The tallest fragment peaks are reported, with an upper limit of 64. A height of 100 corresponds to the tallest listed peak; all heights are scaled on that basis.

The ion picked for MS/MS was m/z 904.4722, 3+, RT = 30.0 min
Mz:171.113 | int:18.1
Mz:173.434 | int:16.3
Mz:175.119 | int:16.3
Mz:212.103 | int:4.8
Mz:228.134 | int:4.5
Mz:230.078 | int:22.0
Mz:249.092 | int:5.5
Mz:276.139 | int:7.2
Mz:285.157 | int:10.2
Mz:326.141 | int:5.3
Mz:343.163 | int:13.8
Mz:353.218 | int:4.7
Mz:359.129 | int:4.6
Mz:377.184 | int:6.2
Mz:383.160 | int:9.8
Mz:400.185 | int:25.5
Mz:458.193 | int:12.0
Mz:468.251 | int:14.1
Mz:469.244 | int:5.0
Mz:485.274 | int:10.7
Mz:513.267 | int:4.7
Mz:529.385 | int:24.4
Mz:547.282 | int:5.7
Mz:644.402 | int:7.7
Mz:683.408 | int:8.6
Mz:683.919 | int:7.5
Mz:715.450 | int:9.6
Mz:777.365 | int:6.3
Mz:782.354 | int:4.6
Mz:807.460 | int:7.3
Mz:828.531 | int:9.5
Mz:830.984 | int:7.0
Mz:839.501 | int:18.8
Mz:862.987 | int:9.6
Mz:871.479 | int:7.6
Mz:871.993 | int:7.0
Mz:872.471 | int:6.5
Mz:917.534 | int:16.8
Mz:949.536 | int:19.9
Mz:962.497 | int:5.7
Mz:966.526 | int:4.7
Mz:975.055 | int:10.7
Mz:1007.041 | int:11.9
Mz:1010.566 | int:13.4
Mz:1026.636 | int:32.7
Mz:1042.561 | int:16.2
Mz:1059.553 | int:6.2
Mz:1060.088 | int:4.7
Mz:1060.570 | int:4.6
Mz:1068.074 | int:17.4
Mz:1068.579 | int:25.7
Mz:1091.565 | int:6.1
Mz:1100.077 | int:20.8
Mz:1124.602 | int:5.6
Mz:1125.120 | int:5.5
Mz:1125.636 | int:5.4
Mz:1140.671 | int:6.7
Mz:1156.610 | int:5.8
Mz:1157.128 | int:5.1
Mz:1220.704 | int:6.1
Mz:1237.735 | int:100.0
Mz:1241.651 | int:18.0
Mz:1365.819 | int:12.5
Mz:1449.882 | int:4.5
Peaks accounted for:
y1 +R 175.12
y4 +LLK 529.39
y5 +D 644.40
y6 +A 715.45
y7 +L 828.53
y9 +PT 1026.64
y10 +N 1140.67
y11 +P 1237.74
y12 +K 1365.82
y12^2 683.41
y14^2 +TM(+15.99) 807.46
y15^2 +Q 871.48
y17^2 +GV 949.54
y18^2 +D 1007.04
y19^2 +A 1042.56
y20^2 +D 1100.08
y21^2 +L 1156.61
b2 +GL 171.11
b3 +N 285.16
b4 +D 400.19
b5 +L 513.27
y11-NH3 1220.70
y15-NH3^2 862.99
y17-CH4SO^2 917.53
y19-CH4SO^2 1010.57
y20-CH4SO^2 1068.07
y20-NH3^2 1091.57
b4-NH3 383.16
b15-H2O^2 777.37
a5 485.27
internal PN 212.10
internal LN 228.13
internal ND 230.08
internal TM(+15.99) 249.09
internal M(+15.99)K 276.14
internal LND 343.16
internal TM(+15.99)K 377.18
y20-CH4SO^2 13C 1068.58
Possible peptides: {"GLNDLDADGVQTM(+15.99)KPNPTLADLLKR": "99%"}
Modified residues: oxidation on M13
Formula: C115H195N33O40S
Theoretical neutral mass: 2710.3960 Da
Mass error: -0.4 ppm
Protein's organism: Fusobacterium nucleatum
Residues whose order the peaks leave open: G1-L2, G9-V10, T12-M13, P17-T18, L22-K24

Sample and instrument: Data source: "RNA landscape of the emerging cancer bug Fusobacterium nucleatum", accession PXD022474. Material from Fusobacterium nucleatum subsp. nucleatum ATCC 23726 was analysed. Sample details: strain: ATCC 23726. The protein sample was treated with trypsin for digestion. Peptides were fragmented with HCD and the spectra were recorded on Orbitrap Fusion.